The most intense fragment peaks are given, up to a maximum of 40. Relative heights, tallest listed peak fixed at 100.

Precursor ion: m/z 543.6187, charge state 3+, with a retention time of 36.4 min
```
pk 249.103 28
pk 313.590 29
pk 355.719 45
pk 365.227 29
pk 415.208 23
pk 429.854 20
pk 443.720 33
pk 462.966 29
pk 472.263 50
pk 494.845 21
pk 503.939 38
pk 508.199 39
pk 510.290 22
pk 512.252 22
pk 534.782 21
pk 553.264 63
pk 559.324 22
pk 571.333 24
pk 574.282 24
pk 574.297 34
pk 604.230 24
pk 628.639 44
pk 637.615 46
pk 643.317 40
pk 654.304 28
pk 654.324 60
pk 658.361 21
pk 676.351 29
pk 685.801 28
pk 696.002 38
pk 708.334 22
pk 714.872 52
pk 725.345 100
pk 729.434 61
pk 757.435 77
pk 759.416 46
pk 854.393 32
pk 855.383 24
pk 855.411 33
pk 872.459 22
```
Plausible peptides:
#1 SIGRPFVFATGYADK, probability 90%
Modifications: none | Chemical formula: C76H113N19O21 | Precursor mass error: -1.0 ppm | Matched intensity: 29% | Bonds covered: 6 of 14 | Species: Caulobacter vibrioides | Neutral mass: 1627.834 Da
Peaks accounted for:
m/z 553.264: y5
m/z 654.304: y6
m/z 725.345: y7
m/z 714.872: y13²⁺
m/z 658.361: b6
m/z 757.435: b7
m/z 708.334: y7-NH3
m/z 854.393: y8-H2O
m/z 855.383: y8-NH3

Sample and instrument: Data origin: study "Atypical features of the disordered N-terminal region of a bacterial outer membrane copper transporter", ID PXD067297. Organism of origin: Caulobacter vibrioides NA1000. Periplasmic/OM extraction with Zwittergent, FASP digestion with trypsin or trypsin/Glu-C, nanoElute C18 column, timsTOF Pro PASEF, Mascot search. Sample details: strain: NA1000; medium: PYE. Cleaved with trypsin. What were the spectra measured on? timsTOF Pro.